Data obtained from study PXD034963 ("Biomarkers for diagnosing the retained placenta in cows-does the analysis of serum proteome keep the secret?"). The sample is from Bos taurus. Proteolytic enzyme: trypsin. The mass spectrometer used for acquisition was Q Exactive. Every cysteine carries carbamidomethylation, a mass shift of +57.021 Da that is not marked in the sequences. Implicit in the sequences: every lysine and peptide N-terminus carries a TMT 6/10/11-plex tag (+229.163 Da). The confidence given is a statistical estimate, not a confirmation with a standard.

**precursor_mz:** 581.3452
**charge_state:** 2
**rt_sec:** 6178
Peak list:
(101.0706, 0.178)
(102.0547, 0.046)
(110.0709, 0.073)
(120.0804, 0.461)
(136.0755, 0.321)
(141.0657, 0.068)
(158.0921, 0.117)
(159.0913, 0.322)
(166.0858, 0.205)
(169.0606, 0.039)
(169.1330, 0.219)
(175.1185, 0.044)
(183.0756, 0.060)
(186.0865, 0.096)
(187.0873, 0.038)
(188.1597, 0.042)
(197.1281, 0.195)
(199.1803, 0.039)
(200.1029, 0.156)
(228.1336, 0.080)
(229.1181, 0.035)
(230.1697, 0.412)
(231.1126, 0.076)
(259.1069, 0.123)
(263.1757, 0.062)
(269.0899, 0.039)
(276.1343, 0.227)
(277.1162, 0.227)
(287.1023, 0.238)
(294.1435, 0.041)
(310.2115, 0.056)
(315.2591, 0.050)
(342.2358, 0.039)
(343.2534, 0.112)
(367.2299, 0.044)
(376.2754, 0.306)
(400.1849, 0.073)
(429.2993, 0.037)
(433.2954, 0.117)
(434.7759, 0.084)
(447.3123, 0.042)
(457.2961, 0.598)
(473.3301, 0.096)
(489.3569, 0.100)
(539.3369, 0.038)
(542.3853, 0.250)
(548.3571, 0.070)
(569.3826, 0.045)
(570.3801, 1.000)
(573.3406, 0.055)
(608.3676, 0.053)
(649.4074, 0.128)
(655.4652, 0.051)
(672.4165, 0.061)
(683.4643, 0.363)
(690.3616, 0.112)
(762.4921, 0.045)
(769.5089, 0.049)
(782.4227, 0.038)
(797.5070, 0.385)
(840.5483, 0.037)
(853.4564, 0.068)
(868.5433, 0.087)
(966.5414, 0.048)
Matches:
1) LNLLNAQF [secure, 99%]
Precursor mass error: +0.2 ppm
Backbone bonds with an ion: 7 of 7
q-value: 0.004
From protein: Serpin family D member 1 (SERPIND1, F6R4P6)
Position in protein: 193-200
Organism: Bos taurus
Precursor neutral mass: 1160.676 Da
Specificity: one end was not made by the enzyme
Annotation: 101.0706 imm. Q, 120.0804 imm. F, 158.0921 int. NA-CO, 166.0858 y1, 186.0865 int. NA, 200.1029 int. AQ, 228.1336 int. NL, 230.1697 tag ion, 276.1343 y2-H2O, 277.1162 y2-NH3, 294.1435 y2, 315.2591 a1, 343.2534 b1, 429.2993 a2, 457.2961 b2, 542.3853 a3, 570.3801 b3, 655.4652 a4, 683.4643 b4, 769.5089 a5, 797.5070 b5, 840.5483 a6, 868.5433 b6